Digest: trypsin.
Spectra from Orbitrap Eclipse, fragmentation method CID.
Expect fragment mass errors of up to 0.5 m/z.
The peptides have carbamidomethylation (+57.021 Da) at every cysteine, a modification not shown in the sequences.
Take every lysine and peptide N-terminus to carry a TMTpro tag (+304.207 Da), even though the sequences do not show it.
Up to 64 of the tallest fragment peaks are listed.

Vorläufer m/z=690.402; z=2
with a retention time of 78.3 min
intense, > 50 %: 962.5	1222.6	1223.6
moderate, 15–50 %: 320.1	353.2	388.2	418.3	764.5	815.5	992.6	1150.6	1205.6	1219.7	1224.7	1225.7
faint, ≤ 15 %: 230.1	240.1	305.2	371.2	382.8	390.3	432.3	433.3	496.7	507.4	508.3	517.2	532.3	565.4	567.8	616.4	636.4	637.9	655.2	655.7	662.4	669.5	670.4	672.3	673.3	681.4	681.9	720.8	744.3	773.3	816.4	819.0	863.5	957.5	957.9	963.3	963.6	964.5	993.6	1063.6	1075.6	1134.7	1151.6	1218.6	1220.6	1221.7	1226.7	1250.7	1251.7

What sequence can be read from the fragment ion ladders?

Taking the precursor at m/z 690.402 with its charge of 2+, we get a neutral mass of 1378.789 Da.

y ladder, starting at 19.018 for water plus a proton, read from the C-terminus:
y? 388.2: +369.2 = a gap that this step does not resolve
y? 517.2: +129.0 = E
y? 616.4: +99.2 = V
y? 744.3: +127.9 = Q
y? 815.5: +71.2 = A
y? 962.5: +147.0 = F
Last y ion to whole peptide (MH+): 417.3 = L/I with the terminal +304.21

b-ion ladder, read starting at the N-terminus, from a single proton (1.007):
b1 418.3: +417.3 = L/I with the terminal +304.21
b2 565.4: +147.1 = F
b3 636.4: +71.0 = A
b4 764.5: +128.1 = Q
b5 863.5: +99.0 = V
b6 992.6: +129.1 = E
b7 1063.6: +71.0 = A
b8 1134.7: +71.1 = A
b9 1205.6: +70.9 = A
From the last b ion to the whole peptide (MH+ - H2O): 156.2 = R

Match: LFAQVEAAAR, calculated mass 1378.789 Da. The steps do not tell L from I, so the letters chosen there are not shown by the ladders.

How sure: firm
Labelled peaks: 962.5 is y9 | 992.6 is b6 | 418.3 is b1 | 388.2 is y4 | 815.5 is y8 | 1205.6 is b9 | 764.5 is b4 | 565.4 is b2 | 681.4 is p-H2O²⁺ | 636.4 is b3 | 390.3 is a1 | 863.5 is b5 | 371.2 is y4-NH3 | 1134.7 is b8 | 1063.6 is b7 | 744.3 is y7 | 993.6 is b6 13C | 517.2 is y5 | 616.4 is y6 | 816.4 is y8 13C